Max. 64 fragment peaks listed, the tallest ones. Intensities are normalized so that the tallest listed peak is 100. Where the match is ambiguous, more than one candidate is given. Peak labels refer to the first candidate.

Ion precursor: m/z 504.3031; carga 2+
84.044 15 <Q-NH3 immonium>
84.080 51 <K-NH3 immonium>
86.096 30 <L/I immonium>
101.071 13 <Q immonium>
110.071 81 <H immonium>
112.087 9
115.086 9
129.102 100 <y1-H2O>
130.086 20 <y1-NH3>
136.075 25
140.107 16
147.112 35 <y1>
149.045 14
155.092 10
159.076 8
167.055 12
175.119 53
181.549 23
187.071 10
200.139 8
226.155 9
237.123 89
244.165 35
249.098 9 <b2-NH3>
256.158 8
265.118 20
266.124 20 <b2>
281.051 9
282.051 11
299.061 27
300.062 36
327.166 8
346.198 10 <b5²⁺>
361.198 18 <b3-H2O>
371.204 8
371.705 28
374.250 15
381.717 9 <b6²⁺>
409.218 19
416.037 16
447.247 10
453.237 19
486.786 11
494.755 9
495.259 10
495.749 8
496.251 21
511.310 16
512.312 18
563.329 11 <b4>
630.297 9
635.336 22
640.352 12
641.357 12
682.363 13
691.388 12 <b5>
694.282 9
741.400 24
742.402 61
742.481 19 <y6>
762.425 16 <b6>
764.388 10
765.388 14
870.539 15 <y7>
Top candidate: HQIK[Propionyl]QAVK (confidence 0.90)
Modifications: propionylation on K4 | Formula: C45H78N14O12 | Calculated mass: 1006.5924 Da | Precursor error: -0.7 ppm | Matched intensity: 37% | Bonds covered: 6 of 7 | Protein match: Large ribosomal subunit protein uL23 (RPL23A, P62750) | Location: 107-114 | Protein's organism: Homo sapiens | Precursor neutral mass: 1006.592 Da | Residues whose order the peaks leave open: I3-K4

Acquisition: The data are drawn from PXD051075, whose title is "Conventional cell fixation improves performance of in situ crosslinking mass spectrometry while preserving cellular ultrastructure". The study's record names Escherichia coli and Homo sapiens. Sample conditions: strain: A549; material: cells; treatment: no fixation; dose: 1 mM labeling reagent; time: 30 min labeling; medium: Ham's F-12K with 10% FBS. The sample was digested using trypsin. Acquisition: HCD on Orbitrap Eclipse.